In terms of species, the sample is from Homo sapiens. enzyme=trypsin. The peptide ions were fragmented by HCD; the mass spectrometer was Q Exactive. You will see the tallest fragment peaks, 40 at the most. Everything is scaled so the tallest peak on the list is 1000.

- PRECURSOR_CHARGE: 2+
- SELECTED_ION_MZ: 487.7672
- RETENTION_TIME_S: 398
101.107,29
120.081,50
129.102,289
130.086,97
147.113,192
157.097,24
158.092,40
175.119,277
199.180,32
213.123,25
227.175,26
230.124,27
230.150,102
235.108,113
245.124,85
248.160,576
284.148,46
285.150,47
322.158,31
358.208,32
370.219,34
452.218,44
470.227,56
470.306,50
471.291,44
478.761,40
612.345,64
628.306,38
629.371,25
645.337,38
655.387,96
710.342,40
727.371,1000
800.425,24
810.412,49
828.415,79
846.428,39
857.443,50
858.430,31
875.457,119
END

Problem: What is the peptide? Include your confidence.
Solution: VGGRLEDTK
Certainty: 0.99

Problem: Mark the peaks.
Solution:
| m/z | ion |
|---|---|
| 101.107 | K immonium |
| 129.102 | a2 |
| 130.086 | y1-NH3 |
| 147.113 | y1 |
| 157.097 | b2 |
| 230.150 | y2-H2O |
| 248.160 | y2 |
| 370.219 | b4 |
| 478.761 | p-H2O++ |
| 612.345 | b6 |
| 710.342 | b7-NH3 |
| 727.371 | b7 |
| 800.425 | y7-H2O |
| 810.412 | b8-H2O |
| 828.415 | b8 |
| 857.443 | y8-H2O |
| 858.430 | y8-NH3 |
| 875.457 | y8 |

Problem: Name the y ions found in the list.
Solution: y1, y2 and y8.

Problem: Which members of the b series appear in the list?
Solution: b2, b4, b6, b7 and b8.

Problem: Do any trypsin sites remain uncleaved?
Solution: 1 missed: after R4.

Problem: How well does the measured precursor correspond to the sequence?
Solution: The deviation from the calculated m/z of 487.7669 is +0.6 ppm.